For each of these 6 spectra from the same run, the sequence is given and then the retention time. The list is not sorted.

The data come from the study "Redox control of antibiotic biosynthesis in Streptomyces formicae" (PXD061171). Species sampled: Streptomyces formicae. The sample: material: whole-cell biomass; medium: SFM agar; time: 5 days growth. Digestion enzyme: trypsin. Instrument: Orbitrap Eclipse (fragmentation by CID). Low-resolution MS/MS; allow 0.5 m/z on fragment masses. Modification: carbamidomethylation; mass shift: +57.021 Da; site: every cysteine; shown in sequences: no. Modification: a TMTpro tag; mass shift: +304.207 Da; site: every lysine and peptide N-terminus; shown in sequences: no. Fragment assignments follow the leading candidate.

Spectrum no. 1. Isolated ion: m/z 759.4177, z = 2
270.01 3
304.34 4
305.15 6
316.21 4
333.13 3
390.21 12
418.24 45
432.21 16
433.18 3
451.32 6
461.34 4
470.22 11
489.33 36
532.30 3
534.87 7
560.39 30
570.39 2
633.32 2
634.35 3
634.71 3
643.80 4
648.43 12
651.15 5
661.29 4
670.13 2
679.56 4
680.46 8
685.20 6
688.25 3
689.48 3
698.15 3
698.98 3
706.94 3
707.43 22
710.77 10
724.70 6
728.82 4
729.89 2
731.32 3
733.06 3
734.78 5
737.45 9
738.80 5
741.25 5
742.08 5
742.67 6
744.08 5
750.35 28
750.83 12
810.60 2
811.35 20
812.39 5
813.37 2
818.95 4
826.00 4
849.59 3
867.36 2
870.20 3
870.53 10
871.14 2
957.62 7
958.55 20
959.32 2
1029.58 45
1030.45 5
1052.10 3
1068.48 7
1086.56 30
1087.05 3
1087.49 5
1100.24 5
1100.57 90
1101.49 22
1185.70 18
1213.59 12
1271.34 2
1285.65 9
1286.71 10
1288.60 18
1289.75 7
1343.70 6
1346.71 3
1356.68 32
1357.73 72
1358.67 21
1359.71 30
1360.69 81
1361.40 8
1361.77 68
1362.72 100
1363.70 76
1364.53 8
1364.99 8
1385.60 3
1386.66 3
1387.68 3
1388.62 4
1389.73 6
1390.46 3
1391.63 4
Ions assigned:
mz,ion
1100.57,y10
1029.58,y9
418.24,b1
489.33,b2
1086.56,b7
560.39,b3
750.35,p-H2O^2+
707.43,b4
1101.49,y10 isotope
811.35,y7
958.55,y8
1185.70,b8
432.21,y4
648.43,y6
390.21,a1
1286.71,b9
870.53,b5
1068.48,b7-H2O
957.62,b6
1343.70,b10
1030.45,y9 isotope
812.39,y7 isotope
461.34,a2
433.18,y4 isotope
532.30,a3
689.48,b4-H2O
333.13,y3
Likeliest peptide: LAAFYSEVTGR
Estimated probability: 99%
tR = 87.6 min

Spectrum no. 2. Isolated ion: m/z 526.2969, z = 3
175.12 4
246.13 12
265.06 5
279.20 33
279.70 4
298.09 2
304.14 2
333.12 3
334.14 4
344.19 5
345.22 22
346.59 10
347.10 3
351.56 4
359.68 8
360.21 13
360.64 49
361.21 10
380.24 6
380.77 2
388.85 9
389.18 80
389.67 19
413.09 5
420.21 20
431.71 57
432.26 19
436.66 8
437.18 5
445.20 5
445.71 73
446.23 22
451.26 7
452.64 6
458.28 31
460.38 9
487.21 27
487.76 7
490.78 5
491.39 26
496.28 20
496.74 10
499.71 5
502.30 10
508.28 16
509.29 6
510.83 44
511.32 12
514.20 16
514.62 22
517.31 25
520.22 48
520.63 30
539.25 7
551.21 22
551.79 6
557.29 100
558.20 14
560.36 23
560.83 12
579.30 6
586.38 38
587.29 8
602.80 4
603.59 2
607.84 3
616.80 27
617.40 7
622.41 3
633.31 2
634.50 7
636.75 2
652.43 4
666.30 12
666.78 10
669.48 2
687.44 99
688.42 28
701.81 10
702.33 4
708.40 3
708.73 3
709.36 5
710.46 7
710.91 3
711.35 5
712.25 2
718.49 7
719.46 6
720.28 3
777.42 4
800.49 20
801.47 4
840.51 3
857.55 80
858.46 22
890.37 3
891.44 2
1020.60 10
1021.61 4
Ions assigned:
mz,ion
557.29,b2
687.44,y6
389.18,b4^2+
857.55,y8
445.71,b5^2+
360.64,b3^2+
520.22,p-H2O^3+
510.83,y9^2+
586.38,y5
279.20,b2^2+
458.28,y4
688.42,y6 isotope
487.21,b6-H2O^2+
616.80,b8^2+
560.36,b7^2+
858.46,y8 isotope
345.22,y3
800.49,y7
496.28,b6^2+
420.21,b1
558.20,b2 isotope
666.30,b9^2+
246.13,y2
1020.60,y9
701.81,b10^2+
587.29,y5 isotope
539.25,b2-H2O
579.30,y10^2+
344.19,y6^2+
801.47,y7 isotope
175.12,y1
1021.61,y9 isotope
777.42,b4
890.37,b5
Likeliest peptide: DHYGITQLVAR
Estimated probability: 99%
tR = 62.6 min

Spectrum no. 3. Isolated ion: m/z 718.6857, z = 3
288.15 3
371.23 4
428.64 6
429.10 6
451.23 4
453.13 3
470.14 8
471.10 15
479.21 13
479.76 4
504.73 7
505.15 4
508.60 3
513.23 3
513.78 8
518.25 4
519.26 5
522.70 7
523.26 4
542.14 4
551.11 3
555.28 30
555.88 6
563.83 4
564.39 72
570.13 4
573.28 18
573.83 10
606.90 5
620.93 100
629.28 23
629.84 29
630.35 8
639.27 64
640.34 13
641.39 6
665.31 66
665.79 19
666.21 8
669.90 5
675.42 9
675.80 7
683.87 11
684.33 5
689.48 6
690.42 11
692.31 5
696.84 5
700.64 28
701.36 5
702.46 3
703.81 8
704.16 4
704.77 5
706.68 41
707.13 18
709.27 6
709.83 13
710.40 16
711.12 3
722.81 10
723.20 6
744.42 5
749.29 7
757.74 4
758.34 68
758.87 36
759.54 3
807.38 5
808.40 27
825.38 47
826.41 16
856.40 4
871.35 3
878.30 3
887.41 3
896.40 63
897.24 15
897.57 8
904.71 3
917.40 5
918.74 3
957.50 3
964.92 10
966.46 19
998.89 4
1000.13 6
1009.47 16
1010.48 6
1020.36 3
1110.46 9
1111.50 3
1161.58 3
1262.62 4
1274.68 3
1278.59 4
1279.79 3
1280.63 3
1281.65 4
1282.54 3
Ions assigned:
mz,ion
620.93,b9-H2O^2+
564.39,b8-H2O^2+
758.34,b12^2+
665.31,b10^2+
639.27,y5
896.40,y8
825.38,y7
629.84,b9^2+
573.28,b8^2+
1009.47,y9
710.40,y6
826.41,y7 isotope
897.24,y8 isotope
479.21,b6^2+
640.34,y5 isotope
964.92,b15^2+
722.81,b11^2+
1110.46,y10
555.88,y10^2+
1010.48,y9 isotope
692.31,y6-H2O
856.40,b5
1111.50,y10 isotope
957.50,b6
513.23,b2
Likeliest peptide: HAEVDTSTLADAPEWHA
Estimated probability: 99%
tR = 63.5 min

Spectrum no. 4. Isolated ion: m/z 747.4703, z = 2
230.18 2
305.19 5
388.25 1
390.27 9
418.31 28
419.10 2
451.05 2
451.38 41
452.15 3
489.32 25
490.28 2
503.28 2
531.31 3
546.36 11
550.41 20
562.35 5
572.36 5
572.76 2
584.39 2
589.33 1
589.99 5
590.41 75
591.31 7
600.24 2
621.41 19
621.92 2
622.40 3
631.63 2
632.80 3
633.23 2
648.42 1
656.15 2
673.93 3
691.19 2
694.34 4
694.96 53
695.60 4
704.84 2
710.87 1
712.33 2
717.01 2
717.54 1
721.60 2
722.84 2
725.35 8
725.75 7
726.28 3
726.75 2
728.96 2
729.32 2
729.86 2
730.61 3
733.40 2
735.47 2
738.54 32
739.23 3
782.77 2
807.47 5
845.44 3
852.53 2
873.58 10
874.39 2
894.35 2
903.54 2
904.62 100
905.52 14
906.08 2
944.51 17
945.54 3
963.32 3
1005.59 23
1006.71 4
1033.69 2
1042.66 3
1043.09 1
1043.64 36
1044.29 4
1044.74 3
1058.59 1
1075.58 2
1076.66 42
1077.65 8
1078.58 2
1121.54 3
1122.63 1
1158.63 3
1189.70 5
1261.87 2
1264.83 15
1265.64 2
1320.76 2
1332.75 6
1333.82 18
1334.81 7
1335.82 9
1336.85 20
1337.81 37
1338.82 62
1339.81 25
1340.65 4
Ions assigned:
mz,ion
904.62,y5
590.41,b3
1076.66,y7
451.38,y1
1043.64,b7
738.54,p-H2O^2+
418.31,b1
489.32,b2
1005.59,y6
550.41,y2
621.41,y3
944.51,b6
905.52,y5 isotope
873.58,b5
390.27,a1
1077.65,y7 isotope
591.31,b3 isotope
572.36,b3-H2O
562.35,a3
807.47,y4
1006.71,y6 isotope
945.54,b6 isotope
490.28,b2 isotope
503.28,y6^2+
874.39,b5 isotope
Likeliest peptide: LATPWAVK
Estimated probability: 99%
tR = 78.7 min

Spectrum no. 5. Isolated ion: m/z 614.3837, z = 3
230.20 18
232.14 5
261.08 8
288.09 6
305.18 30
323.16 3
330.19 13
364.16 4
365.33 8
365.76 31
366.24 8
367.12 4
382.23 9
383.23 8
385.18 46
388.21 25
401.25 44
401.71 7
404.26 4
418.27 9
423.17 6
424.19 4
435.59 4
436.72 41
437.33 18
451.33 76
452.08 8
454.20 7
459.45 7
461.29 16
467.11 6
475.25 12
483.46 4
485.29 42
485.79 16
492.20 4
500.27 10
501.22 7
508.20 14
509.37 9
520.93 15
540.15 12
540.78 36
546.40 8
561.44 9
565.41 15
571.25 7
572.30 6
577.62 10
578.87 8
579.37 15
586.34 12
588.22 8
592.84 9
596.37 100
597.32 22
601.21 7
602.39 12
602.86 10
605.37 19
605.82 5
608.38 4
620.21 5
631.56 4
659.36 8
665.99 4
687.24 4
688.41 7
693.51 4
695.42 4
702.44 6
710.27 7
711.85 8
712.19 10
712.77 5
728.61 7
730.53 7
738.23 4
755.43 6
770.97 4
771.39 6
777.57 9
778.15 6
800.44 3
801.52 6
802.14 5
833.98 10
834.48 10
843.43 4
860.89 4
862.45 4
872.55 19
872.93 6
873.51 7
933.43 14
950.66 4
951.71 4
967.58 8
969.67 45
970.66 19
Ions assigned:
mz,ion
969.67,y9 or b7
401.25,y3
485.29,y9^2+ or b7^2+
436.72,y8^2+
365.76,b4^2+
872.55,y8 or b6
520.93,y10^2+ or b8^2+
500.27,y4
577.62,b9^2+
834.48,b14^2+
777.57,b13^2+
418.27,b1
546.40,b2
659.36,b3
730.53,b4
688.41,y6
Likeliest peptide: LQLAAAPALSTVLLR
Estimated probability: 90%
tR = 99.2 min

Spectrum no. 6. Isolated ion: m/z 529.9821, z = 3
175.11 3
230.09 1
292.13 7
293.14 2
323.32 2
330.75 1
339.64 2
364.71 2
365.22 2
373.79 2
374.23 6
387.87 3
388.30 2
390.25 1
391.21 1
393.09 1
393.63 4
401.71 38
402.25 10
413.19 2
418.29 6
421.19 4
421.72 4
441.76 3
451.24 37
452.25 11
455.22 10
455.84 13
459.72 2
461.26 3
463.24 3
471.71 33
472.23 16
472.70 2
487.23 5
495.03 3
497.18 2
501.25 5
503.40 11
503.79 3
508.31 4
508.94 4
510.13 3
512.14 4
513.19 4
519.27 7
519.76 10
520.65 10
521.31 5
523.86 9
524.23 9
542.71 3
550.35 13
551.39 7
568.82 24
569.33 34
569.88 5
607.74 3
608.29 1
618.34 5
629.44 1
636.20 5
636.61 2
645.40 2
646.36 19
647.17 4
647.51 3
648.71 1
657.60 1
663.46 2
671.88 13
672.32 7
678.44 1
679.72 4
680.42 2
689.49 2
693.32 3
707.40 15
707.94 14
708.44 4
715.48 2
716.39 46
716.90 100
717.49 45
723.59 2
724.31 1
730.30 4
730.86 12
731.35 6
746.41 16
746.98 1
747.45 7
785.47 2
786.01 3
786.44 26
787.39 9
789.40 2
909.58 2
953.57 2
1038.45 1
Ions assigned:
mz,ion
401.71,b4^2+
471.71,y9^2+
786.44,y8
646.36,b3
707.40,b11^2+
671.88,b10^2+
503.40,a2
787.39,y8 isotope
524.23,p-H2O^3+
418.29,b1
374.23,y4
487.23,y5
647.17,b3 isotope
175.11,y1
785.47,b4-NH3
Likeliest peptide: LLDRPAMLGAAR
Estimated probability: 99%
tR = 67.5 min